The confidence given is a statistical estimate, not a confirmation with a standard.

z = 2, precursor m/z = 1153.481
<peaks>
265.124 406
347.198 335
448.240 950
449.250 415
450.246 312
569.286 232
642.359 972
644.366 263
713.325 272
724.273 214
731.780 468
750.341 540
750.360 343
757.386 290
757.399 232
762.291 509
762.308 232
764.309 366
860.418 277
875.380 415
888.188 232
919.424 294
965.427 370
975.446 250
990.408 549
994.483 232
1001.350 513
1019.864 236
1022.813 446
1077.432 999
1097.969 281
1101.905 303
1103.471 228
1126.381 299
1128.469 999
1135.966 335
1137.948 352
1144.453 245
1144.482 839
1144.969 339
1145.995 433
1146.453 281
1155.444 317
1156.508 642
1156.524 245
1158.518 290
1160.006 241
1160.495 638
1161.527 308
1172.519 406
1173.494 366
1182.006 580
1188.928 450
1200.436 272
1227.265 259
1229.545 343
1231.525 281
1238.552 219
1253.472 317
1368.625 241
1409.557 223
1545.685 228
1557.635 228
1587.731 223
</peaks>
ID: TPQASTYSYETSDLC(+47.98)YTAEK (low, 40%)
Neutral mass: 2304.947 Da
What each peak is:
<peaks>
265.124 406 = none
347.198 335 = y(3)
448.240 950 = y(4)
449.250 415 = none
450.246 312 = none
569.286 232 = none
642.359 972 = none
644.366 263 = none
713.325 272 = none
724.273 214 = none
731.780 468 = none
750.341 540 = none
750.360 343 = none
757.386 290 = none
757.399 232 = none
762.291 509 = y(6)
762.308 232 = none
764.309 366 = none
860.418 277 = none
875.380 415 = y(7)
888.188 232 = none
919.424 294 = none
965.427 370 = none
975.446 250 = none
990.408 549 = y(8)
994.483 232 = none
1001.350 513 = none
1019.864 236 = none
1022.813 446 = none
1077.432 999 = y(9)
1097.969 281 = none
1101.905 303 = none
1103.471 228 = none
1126.381 299 = none
1128.469 999 = b(10)
1135.966 335 = none
1137.948 352 = none
1144.453 245 = none
1144.482 839 = p-H2O^2
1144.969 339 = p-NH3^2
1145.995 433 = none
1146.453 281 = none
1155.444 317 = none
1156.508 642 = none
1156.524 245 = none
1158.518 290 = none
1160.006 241 = none
1160.495 638 = y(10)-H2O
1161.527 308 = none
1172.519 406 = none
1173.494 366 = none
1182.006 580 = none
1188.928 450 = none
1200.436 272 = none
1227.265 259 = none
1229.545 343 = b(11)
1231.525 281 = none
1238.552 219 = none
1253.472 317 = none
1368.625 241 = none
1409.557 223 = none
1545.685 228 = none
1557.635 228 = y(13)
1587.731 223 = none
</peaks>

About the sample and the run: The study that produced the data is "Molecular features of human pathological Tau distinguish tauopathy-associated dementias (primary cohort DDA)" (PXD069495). Sample from Homo sapiens. Recorded for this sample: material: cerebral cortex; clinical group: chronic traumatic encephalopathy; extract: sarkosyl-insoluble fraction. Protease for the digest: trypsin. Acquisition instrument: timsTOF Pro.